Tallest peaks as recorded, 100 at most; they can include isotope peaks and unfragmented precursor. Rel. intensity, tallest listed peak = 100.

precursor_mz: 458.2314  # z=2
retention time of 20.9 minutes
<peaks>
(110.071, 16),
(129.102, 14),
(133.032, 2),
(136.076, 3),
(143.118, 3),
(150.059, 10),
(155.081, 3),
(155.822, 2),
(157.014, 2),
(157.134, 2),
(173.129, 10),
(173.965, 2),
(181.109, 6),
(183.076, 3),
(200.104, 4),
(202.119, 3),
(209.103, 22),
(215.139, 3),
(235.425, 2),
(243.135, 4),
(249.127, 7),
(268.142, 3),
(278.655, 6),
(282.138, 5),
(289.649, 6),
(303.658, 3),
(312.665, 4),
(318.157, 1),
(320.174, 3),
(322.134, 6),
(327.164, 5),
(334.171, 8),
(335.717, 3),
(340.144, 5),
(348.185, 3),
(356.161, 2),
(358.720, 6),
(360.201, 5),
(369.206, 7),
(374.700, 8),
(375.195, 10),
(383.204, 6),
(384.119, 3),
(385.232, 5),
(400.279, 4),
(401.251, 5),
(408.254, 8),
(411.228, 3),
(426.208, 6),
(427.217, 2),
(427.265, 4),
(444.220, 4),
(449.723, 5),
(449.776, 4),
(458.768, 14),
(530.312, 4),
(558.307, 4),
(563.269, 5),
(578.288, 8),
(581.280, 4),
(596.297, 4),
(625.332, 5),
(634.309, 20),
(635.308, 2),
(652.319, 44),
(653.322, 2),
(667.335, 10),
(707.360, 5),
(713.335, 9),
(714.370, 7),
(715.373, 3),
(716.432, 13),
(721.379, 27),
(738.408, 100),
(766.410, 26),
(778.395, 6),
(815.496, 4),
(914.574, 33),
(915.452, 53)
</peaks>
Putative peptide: HAMKQAVM
Probability correct: 99%
Mods: none; Molecular formula: C38H66N12O10S2; Theoretical neutral mass: 914.4466 Da; Intensity explained: 47%; Bond coverage: 6 of 7; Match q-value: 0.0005; Organism: Homo sapiens; Observed mass: 914.448 Da
Peaks accounted for: [(110.07, "immonium H"), (150.06, "y1"), (181.11, "a2"), (209.10, "b2"), (249.13, "y2"), (289.65, "b5-H2O(2+)"), (322.13, "b3-H2O"), (334.17, "b6(2+)"), (340.14, "b3"), (374.70, "b7-H2O(2+)"), (375.20, "b7-NH3(2+)"), (427.27, "internal-KQAV"), (449.72, "prec-NH3(2+)"), (578.29, "b5-H2O"), (596.30, "b5"), (667.34, "b6"), (707.36, "y6"), (738.41, "a7"), (766.41, "b7"), (778.40, "y7"), (915.45, "prec")]

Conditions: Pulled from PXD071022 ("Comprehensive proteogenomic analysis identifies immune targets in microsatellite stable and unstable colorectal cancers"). Sampled organism(s): Homo sapiens. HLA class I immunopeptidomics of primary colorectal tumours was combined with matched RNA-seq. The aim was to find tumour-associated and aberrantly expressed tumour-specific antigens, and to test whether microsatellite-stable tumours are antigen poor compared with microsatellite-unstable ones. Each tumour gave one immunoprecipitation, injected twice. Experimental condition: material: primary tumor tissue (colon); clinical group: colorectal signet ring cell carcinoma; extract: HLA class I peptides (W6/32 immunoprecipitation). Digestion protocol: none (no protease). MS used: Orbitrap Ascend.